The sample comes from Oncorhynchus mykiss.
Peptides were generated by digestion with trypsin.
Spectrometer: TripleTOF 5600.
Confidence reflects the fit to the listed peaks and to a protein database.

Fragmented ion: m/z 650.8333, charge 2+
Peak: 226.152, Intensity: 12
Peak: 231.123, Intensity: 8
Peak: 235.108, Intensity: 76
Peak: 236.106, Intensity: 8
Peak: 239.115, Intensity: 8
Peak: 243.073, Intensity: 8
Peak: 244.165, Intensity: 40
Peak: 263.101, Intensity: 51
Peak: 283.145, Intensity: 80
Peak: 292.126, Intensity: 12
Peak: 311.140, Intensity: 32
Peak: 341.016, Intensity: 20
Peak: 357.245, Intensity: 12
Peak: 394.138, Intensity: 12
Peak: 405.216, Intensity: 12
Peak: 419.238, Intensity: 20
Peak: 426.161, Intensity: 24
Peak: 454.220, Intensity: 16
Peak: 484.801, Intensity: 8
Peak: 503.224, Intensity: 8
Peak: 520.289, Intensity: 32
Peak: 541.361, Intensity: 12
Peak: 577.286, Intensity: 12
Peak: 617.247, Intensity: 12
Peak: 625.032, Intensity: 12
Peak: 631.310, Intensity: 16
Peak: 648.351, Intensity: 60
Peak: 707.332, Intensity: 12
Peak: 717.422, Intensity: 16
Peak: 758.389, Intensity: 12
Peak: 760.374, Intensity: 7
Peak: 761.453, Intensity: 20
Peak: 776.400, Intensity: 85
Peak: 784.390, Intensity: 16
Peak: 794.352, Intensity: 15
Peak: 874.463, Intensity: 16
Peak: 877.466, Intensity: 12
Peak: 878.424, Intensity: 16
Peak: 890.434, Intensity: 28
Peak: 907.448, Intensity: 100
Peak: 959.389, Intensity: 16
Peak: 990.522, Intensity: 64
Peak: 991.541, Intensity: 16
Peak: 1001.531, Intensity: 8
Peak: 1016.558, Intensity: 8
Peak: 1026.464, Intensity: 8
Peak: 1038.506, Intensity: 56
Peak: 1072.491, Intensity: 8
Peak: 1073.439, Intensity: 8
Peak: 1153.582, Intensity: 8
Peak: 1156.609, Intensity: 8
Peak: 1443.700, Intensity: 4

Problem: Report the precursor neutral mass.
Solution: The neutral mass is 1299.652 Da, from (m/z − 1.00728) × 2.

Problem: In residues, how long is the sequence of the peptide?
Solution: A total of 11 residues.

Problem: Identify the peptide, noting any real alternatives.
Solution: FYDNGYLALPK [near certain, 99%]

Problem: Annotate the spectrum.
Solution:
y2-H2O	226.152
y2	244.165
a2	283.145
b2	311.140
y3	357.245
b3	426.161
y5	541.361
y7	761.453
y9	990.522
y10	1153.582

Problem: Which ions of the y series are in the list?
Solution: y2, y3, y5, y7, y9 and y10.

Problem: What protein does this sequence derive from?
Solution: Heparan sulfate proteoglycan 2 (A0A8C7RIR1), residues 3206 to 3216; number of other genes with the same peptide: 4.